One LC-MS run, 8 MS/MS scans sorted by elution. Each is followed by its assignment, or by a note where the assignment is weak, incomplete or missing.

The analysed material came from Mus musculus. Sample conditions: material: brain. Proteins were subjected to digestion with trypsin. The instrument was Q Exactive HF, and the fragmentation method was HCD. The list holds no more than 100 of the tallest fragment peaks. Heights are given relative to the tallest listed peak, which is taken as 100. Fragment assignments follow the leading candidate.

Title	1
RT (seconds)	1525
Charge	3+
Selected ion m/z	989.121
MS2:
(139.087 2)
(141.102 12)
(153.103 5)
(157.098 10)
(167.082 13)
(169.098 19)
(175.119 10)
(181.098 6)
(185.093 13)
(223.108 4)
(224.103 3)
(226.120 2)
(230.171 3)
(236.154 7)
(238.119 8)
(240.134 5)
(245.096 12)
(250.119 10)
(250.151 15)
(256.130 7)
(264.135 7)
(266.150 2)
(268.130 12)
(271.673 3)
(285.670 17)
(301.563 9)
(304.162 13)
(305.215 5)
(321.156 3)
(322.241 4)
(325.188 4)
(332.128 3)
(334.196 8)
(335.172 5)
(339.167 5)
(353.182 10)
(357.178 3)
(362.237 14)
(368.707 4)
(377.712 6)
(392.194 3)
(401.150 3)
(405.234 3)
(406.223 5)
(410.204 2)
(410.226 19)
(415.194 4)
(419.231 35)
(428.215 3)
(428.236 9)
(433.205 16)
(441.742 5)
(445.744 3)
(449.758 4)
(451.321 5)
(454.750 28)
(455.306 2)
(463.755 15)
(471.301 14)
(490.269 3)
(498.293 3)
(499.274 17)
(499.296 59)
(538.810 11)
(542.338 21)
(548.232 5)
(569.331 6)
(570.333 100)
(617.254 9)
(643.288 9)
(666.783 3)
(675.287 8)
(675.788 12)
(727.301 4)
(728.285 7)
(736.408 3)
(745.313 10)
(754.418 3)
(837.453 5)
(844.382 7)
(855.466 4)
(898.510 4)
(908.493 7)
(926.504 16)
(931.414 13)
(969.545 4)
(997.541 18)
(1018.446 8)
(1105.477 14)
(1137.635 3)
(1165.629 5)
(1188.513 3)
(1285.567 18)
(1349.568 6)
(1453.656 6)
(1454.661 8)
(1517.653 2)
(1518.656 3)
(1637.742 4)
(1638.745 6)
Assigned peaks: 141.102 -> int. AP-CO; 157.098 -> int. PS-CO; 167.082 -> int. PS-H2O; 169.098 -> int. AP; 175.119 -> y1; 185.093 -> int. PS; 238.119 -> int. APS-H2O; 240.134 -> int. AAP; 245.096 -> int. PM[Oxidation]; 250.151 -> b2^2; 256.130 -> int. APS; 266.150 -> int. PAP; 285.670 -> b3^2; 304.162 -> y2; 305.215 -> whole tag; 325.188 -> b4-H2O^2; 332.128 -> int. PM[Oxidation]S; 334.196 -> b4^2; 353.182 -> int. PAPS; 357.178 -> int. APST; 362.237 -> b1; 368.707 -> b5-H2O^2; 377.712 -> b5^2; 415.194 -> y3-H2O; 419.231 -> b6-H2O^2; 428.215 -> int. PSTAA; 428.236 -> b6^2; 433.205 -> y3; 454.750 -> b7-H2O^2; 463.755 -> b7^2; 471.301 -> a2; 490.269 -> b8-H2O^2; 499.274 -> b8^2; 499.296 -> b2; 542.338 -> a3; 548.232 -> y4; 570.333 -> b3; 617.254 -> y5-H3PO4; 675.287 -> y12-H3PO4^2; 675.788 -> y12-H3PO4^2 13C; 736.408 -> b5-H2O; 745.313 -> y6-H3PO4; 754.418 -> b5; 837.453 -> b6-H2O; 844.382 -> y7-H3PO4; 855.466 -> b6; 898.510 -> a7; 908.493 -> b7-H2O; 926.504 -> b7; 931.414 -> y8-H3PO4; 969.545 -> a8; 997.541 -> b8; 1018.446 -> y9-H3PO4; 1105.477 -> y10-H3PO4; 1137.635 -> a10; 1165.629 -> b10; 1349.568 -> y12-H3PO4; 1517.653 -> y14-H3PO4; 1518.656 -> y14-H3PO4 13C
Best match: [TMTpro]-GHAPSTAAPAPSPAPM[Oxidation]SSSVQS[Phospho]DEER with an M+1 precursor
Match confidence: very high

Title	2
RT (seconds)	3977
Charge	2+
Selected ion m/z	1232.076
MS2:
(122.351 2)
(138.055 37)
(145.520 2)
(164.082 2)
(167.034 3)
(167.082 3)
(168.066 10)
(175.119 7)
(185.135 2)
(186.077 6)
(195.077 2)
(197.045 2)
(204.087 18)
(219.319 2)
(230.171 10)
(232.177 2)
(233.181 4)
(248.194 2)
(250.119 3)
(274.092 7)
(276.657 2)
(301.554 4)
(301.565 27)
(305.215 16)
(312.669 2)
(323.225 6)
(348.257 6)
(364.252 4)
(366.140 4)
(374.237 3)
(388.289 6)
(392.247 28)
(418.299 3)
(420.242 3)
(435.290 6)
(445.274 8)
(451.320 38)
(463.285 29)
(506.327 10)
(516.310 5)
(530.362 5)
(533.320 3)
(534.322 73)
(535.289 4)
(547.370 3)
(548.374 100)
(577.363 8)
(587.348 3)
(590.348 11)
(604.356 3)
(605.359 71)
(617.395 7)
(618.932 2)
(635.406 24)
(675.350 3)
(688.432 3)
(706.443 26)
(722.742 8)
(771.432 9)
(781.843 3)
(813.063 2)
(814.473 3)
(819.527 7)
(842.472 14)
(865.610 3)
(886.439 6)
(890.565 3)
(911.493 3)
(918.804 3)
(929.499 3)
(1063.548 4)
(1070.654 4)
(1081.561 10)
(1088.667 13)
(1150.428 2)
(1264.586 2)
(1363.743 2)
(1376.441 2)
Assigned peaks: 305.215 -> whole tag; 364.252 -> a1; 392.247 -> b1; 435.290 -> a2; 445.274 -> b2-H2O; 451.320 -> y1; 463.285 -> b2; 506.327 -> a3; 516.310 -> b3-H2O; 530.362 -> y2-H2O; 534.322 -> b3; 548.374 -> y2; 577.363 -> a4; 587.348 -> b4-H2O; 605.359 -> b4; 617.395 -> y3-H2O; 635.406 -> y3; 688.432 -> y4-H2O; 706.443 -> y4; 771.432 -> b6-H3PO4; 819.527 -> y5; 842.472 -> b7-H3PO4; 890.565 -> y6; 929.499 -> b8-H3PO4; 1070.654 -> y8-H2O; 1088.667 -> y8
Best match: [TMTpro]-SAAAPS[Phospho]ASS[Phospho]T[Phospho]PTAIASPK[TMTpro]
Match confidence: moderate
Could also be: [TMTpro]-SAAAPSAS[Phospho]S[Phospho]T[Phospho]PTAIASPK[TMTpro] (very low); [TMTpro]-SAAAPS[Phospho]AS[Phospho]ST[Phospho]PTAIASPK[TMTpro] (very low)
Positional isomers that this scan does not fully resolve.

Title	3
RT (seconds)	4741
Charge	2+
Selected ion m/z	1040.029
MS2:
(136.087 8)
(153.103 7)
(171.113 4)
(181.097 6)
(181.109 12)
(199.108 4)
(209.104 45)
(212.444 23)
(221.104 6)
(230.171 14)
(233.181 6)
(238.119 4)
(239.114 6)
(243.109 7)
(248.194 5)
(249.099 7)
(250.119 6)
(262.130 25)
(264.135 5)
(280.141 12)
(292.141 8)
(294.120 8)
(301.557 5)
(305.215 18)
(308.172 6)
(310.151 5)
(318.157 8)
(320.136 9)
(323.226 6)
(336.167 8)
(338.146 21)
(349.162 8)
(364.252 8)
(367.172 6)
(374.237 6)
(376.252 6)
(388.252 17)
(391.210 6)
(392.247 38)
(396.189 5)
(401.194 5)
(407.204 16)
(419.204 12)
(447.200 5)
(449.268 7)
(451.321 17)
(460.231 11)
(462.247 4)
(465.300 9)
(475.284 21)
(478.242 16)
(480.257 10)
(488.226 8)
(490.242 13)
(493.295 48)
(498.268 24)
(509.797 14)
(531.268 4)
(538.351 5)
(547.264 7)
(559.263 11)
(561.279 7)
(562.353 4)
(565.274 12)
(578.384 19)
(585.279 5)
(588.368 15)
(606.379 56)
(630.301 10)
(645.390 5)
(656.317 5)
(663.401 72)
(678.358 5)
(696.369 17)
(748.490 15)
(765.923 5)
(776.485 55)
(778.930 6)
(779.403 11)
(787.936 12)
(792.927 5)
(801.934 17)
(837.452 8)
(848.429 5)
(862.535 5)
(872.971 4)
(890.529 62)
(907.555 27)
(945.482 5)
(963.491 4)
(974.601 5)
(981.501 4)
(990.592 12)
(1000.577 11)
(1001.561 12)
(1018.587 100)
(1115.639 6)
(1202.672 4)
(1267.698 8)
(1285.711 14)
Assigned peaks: 305.215 -> whole tag; 364.252 -> a1; 392.247 -> b1; 451.321 -> y1; 465.300 -> a2; 475.284 -> b2-H2O; 493.295 -> b2
Best match: [TMTpro]-STS[Phospho]QLSQTESGHK[TMTpro] with an M+1 precursor
Match confidence: very low
Could also be: [TMTpro]-STSQLS[Phospho]QTESGHK[TMTpro] with an M+1 precursor (very low)
Positional isomers that this scan does not fully resolve.

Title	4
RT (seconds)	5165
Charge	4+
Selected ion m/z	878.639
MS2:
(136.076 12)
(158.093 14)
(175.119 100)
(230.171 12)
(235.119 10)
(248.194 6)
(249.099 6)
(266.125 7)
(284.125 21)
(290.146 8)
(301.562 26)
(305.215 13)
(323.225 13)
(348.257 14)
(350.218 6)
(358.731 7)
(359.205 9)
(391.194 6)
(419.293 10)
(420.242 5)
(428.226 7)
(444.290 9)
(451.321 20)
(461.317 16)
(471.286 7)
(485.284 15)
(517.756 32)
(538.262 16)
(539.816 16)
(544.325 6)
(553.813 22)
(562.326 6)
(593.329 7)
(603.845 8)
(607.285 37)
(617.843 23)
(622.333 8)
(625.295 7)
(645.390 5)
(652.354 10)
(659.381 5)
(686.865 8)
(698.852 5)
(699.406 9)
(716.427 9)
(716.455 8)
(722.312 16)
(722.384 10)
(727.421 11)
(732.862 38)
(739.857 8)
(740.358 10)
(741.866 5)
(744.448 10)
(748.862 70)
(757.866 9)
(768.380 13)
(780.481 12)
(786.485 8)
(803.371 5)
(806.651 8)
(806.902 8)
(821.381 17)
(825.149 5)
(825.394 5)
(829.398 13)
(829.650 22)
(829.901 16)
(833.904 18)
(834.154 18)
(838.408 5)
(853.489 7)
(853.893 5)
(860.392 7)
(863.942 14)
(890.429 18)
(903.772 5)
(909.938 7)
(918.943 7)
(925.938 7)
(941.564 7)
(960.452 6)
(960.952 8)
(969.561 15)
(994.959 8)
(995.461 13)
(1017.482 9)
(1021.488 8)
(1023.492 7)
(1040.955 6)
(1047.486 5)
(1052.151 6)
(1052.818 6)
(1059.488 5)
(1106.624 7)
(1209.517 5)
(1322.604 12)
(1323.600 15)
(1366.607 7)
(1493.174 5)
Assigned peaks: 136.076 -> imm. Y; 158.093 -> y1-NH3; 175.119 -> y1; 266.125 -> int. QH; 284.125 -> int. PAD; 290.146 -> y2; 305.215 -> whole tag; 391.194 -> y3; 428.226 -> int. GRVD; 461.317 -> b1; 485.284 -> b5^2; 517.756 -> y9-H3PO4^2; 538.262 -> y4; 553.813 -> b6^2; 607.285 -> y5-H3PO4; 617.843 -> b7^2; 716.455 -> a3; 722.312 -> y6-H3PO4; 727.421 -> b3-NH3; 732.862 -> b9-H3PO4^2; 744.448 -> b3; 748.862 -> y13-H3PO4^2; 768.380 -> b10-H3PO4^2; 821.381 -> y7-H3PO4; 853.893 -> prec-H3PO4^4; 909.938 -> b13-H3PO4^2; 925.938 -> y17-H3PO4^2; 941.564 -> a5; 969.561 -> b5; 1106.624 -> b6
Best match: [+304.2071]-RPWPQHQC[+58.0055]S[+79.9663]APADLGYEGRVDS[+79.9663]FTDR with an M+1 precursor
Match confidence: high

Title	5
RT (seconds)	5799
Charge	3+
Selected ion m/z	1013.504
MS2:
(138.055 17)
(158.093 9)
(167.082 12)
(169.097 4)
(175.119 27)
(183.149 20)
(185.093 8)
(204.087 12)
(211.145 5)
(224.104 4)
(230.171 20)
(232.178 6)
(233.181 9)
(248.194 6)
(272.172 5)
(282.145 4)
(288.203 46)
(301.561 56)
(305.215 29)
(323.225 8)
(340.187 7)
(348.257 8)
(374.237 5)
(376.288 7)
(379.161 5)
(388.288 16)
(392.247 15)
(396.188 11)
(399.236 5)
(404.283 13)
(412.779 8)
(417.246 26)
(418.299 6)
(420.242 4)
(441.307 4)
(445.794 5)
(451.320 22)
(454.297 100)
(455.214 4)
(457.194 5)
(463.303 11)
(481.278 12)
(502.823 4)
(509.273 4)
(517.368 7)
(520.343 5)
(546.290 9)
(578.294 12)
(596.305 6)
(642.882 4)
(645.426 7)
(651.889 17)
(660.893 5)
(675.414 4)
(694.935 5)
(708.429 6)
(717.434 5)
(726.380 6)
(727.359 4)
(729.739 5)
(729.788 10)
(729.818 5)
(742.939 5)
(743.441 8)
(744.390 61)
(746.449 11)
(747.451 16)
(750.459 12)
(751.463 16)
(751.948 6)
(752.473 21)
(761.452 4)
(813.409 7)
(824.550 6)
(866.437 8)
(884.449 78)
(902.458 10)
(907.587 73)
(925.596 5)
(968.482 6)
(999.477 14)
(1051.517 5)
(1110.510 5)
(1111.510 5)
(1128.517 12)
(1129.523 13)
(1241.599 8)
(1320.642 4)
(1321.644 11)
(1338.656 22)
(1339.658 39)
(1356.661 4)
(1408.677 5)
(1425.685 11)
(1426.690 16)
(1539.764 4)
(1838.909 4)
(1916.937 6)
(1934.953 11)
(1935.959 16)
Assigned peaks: 158.093 -> y1-NH3; 167.082 -> int. PS-H2O; 175.119 -> y1; 183.149 -> int. PI-CO; 185.093 -> int. PS; 211.145 -> int. PI; 282.145 -> int. PPS; 288.203 -> y2; 305.215 -> whole tag; 340.187 -> int. PIE; 392.247 -> b1; 396.188 -> int. PPSN; 399.236 -> y3-H2O; 412.779 -> b2^2; 417.246 -> y3; 454.297 -> b3-H3PO4^2; 455.214 -> int. PIED; 457.194 -> int. PTEE; 502.823 -> b4-H3PO4^2; 509.273 -> int. PPSNL; 546.290 -> y4; 596.305 -> int. PPSNLS; 651.889 -> b7-H3PO4^2; 708.429 -> b8-H3PO4^2; 726.380 -> y6-H2O; 727.359 -> y6-NH3; 744.390 -> y6; 751.948 -> b9-H3PO4^2; 813.409 -> y7-H3PO4; 824.550 -> b2; 884.449 -> y8-H3PO4; 907.587 -> b3-H3PO4; 999.477 -> y9-H3PO4; 1128.517 -> y10-H3PO4; 1129.523 -> y10-H3PO4 13C; 1241.599 -> y11-H3PO4; 1338.656 -> y12-H3PO4; 1339.658 -> y12-H3PO4 13C; 1425.685 -> y13-H3PO4; 1426.690 -> y13-H3PO4 13C
Best match: [TMTpro]-SK[TMTpro]T[Phospho]PPSNLSPIEDAS[Phospho]PTEELR with an M+2 precursor
Match confidence: high
Could also be: [TMTpro]-SK[TMTpro]TPPS[Phospho]NLSPIEDAS[Phospho]PTEELR with an M+2 precursor (very low)
Positional isomers that this scan does not fully resolve.

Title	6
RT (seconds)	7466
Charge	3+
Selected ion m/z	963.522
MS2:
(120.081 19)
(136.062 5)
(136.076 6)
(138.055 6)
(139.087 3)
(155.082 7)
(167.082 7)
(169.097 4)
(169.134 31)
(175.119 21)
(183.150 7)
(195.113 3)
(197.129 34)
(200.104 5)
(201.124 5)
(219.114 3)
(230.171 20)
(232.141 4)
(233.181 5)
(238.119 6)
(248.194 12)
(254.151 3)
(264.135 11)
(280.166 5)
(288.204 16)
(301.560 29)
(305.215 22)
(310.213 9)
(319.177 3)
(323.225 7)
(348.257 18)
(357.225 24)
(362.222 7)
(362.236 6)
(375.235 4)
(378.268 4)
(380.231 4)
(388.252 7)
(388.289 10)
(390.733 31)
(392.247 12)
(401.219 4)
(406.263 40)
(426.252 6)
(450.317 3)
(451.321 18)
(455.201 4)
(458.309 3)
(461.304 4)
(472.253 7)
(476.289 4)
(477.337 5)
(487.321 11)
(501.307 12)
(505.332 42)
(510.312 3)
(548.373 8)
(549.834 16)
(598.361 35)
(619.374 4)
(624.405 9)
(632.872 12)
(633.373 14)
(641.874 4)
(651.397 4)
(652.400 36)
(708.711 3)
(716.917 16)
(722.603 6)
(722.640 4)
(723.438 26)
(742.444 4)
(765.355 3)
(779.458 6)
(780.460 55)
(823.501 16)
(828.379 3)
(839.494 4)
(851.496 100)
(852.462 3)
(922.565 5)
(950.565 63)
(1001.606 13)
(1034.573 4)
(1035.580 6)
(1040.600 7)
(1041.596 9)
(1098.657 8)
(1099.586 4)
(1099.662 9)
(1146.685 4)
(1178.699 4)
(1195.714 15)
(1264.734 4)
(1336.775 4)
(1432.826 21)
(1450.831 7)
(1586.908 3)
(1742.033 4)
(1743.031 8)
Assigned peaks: 120.081 -> imm. F; 169.097 -> int. PA; 169.134 -> int. VP-CO; 175.119 -> y1; 195.113 -> int. PP; 197.129 -> int. VP; 200.104 -> int. AGA; 219.114 -> int. FA; 288.204 -> y2; 305.215 -> whole tag; 310.213 -> int. PVL; 357.225 -> y3-H3PO4; 378.268 -> a1; 406.263 -> b1; 455.201 -> y3; 472.253 -> y4-H3PO4; 477.337 -> a2; 487.321 -> b2-H2O; 501.307 -> y6-H3PO4^2; 505.332 -> b2; 549.834 -> y7-H3PO4^2; 598.361 -> y8-H3PO4^2; 624.405 -> a3; 652.400 -> b3; 723.438 -> b4; 742.444 -> int. PPK[TMTpro]D; 780.460 -> b5; 823.501 -> a6; 839.494 -> int. PPPK[TMTpro]D; 851.496 -> b6; 922.565 -> a7; 950.565 -> b7; 1001.606 -> y6-H3PO4; 1098.657 -> y7-H3PO4; 1099.586 -> y6; 1099.662 -> y7-H3PO4 13C; 1146.685 -> b9; 1195.714 -> y8-H3PO4
Best match: [TMTpro]-TVFAGAVPVLPAS[Phospho]PPPK[TMTpro]DS[Phospho]LR with an M+1 precursor
Match confidence: very high

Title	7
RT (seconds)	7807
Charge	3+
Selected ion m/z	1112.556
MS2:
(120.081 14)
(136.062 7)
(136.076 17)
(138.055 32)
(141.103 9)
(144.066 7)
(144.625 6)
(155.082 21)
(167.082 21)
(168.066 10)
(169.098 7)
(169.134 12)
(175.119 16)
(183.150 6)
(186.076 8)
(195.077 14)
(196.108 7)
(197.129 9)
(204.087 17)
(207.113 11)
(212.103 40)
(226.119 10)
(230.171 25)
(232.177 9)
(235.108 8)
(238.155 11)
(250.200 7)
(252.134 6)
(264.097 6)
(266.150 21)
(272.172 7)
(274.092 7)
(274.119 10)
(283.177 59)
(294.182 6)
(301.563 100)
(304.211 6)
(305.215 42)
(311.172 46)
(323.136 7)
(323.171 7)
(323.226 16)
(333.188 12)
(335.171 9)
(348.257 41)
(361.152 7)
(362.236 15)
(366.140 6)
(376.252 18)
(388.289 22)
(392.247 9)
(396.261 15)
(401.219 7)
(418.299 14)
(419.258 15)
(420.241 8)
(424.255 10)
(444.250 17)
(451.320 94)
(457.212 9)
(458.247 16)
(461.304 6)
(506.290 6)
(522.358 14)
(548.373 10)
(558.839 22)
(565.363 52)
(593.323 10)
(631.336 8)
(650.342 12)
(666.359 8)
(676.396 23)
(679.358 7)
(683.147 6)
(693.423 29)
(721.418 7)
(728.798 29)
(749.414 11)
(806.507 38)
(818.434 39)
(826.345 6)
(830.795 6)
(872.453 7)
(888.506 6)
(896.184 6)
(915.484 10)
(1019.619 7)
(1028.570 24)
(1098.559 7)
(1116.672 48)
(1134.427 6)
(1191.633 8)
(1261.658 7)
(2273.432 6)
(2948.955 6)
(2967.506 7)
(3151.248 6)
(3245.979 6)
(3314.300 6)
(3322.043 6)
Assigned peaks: 120.081 -> imm. F; 136.076 -> imm. Y; 212.103 -> int. PGG; 305.215 -> whole tag; 311.172 -> int. PGGV; 419.258 -> b1; 424.255 -> int. PGGVL; 451.320 -> y1; 506.290 -> b2; 558.839 -> y8^2; 565.363 -> y2; 593.323 -> b3; 650.342 -> b4; 676.396 -> y3-NH3; 693.423 -> y3; 721.418 -> a5; 749.414 -> b5; 806.507 -> y4; 818.434 -> b6-H3PO4; 915.484 -> b7-H3PO4; 1019.619 -> y7; 1028.570 -> b8-H3PO4; 1116.672 -> y8; 1191.633 -> b9-H3PO4
Best match: [+304.2071]-NSSGVS[+79.9663]PLYS[+79.9663]PVSFC[+58.0055]GIPGGVLQNK[+304.2071] with an M+2 precursor
Match confidence: high

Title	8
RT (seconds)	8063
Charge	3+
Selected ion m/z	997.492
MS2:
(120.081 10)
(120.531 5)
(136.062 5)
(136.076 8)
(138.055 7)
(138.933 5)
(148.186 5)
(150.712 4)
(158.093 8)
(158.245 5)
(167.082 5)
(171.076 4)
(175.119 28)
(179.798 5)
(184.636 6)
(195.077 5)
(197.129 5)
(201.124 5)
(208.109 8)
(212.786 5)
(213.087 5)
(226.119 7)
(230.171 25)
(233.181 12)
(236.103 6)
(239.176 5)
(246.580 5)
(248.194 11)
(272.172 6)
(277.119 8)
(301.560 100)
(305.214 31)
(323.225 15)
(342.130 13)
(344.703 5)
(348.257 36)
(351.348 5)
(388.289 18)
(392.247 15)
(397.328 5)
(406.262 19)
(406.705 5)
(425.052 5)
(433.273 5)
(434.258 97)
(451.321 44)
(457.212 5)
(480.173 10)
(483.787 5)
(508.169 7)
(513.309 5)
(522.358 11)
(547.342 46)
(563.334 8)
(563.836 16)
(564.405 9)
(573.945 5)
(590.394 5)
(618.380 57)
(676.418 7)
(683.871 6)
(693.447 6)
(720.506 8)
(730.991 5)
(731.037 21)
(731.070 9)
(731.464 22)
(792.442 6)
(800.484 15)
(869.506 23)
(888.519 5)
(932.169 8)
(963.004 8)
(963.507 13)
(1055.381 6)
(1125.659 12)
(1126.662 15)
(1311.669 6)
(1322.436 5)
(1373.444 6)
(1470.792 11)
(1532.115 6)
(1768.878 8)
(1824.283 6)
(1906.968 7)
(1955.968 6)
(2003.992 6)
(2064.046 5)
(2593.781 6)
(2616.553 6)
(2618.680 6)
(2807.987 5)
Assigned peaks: 120.081 -> imm. F; 158.093 -> y1-NH3; 175.119 -> y1; 305.214 -> whole tag; 342.130 -> int. PED; 406.262 -> a1; 434.258 -> b1; 547.342 -> b2; 563.334 -> y6^2; 563.836 -> y6^2 13C; 618.380 -> b3; 720.506 -> y3; 731.464 -> b4; 800.484 -> b5-H3PO4; 1125.659 -> y6; 1126.662 -> y6 13C; 1906.968 -> y13-NH3
Best match: [TMTpro]-ELALS[Phospho]S[Phospho]PEDLTQDFEELK[TMTpro]R with an M+2 precursor
Match confidence: moderate
Could also be: [TMTpro]-ELALSS[Phospho]PEDLT[Phospho]QDFEELK[TMTpro]R with an M+2 precursor (very low)
Positional isomers that this scan does not fully resolve.